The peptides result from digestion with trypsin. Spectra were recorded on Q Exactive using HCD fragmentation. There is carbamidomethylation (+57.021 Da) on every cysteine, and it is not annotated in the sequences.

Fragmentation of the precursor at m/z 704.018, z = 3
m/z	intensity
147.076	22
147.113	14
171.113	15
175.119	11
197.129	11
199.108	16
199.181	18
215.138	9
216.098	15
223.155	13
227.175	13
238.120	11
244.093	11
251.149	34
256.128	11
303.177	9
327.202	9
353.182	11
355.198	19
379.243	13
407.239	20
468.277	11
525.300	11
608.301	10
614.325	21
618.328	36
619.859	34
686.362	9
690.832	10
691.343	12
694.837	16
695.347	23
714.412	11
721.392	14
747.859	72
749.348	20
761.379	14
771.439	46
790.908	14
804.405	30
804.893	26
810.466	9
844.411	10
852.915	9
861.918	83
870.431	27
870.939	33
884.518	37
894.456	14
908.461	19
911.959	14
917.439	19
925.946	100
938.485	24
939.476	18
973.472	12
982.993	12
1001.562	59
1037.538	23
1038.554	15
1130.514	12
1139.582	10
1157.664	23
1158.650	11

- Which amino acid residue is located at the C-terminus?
  G = glycine.

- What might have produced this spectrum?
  {"IIEDHLASRSEENIDQLAG": 0.99}

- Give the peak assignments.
  925.946 b16²⁺, 861.918 b15²⁺, 747.859 b13²⁺, 804.405 b14²⁺, 147.076 y2, 917.439 b16-NH3²⁺, 199.181 a2, 721.392 b6, 227.175 b2, 973.472 b17-H2O²⁺, 690.832 b12²⁺, 608.301 b5, 852.915 b15-H2O²⁺